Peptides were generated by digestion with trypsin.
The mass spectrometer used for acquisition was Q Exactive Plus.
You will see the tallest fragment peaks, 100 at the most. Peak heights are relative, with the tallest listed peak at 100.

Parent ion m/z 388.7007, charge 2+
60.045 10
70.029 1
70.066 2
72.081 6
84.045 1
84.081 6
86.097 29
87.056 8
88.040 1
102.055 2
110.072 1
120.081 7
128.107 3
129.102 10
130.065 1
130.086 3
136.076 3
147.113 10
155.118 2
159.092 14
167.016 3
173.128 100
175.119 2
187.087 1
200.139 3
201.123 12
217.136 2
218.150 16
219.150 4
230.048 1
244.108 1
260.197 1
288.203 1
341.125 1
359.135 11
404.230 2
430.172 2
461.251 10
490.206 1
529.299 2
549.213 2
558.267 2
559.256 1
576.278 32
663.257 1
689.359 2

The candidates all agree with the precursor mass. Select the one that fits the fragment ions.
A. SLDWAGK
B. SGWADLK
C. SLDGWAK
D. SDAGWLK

Answer: C

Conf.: secure, 99%
Assignments: 60.05 = a1+; 84.08 = imm(K-NH3); 86.10 = imm(L/I); 88.04 = imm(D); 129.10 = y1-H2O+; 130.09 = y1-NH3+; 147.11 = y1+; 159.09 = imm(W); 173.13 = a2+; 200.14 = y2-H2O+; 201.12 = b2+; 218.15 = y2+; 244.11 = int(GW); 359.14 = int(DGW); 404.23 = y3+; 430.17 = int(DGWA); 461.25 = y4+; 558.27 = y5-H2O+; 559.26 = b5+; 576.28 = y5+; 689.36 = y6+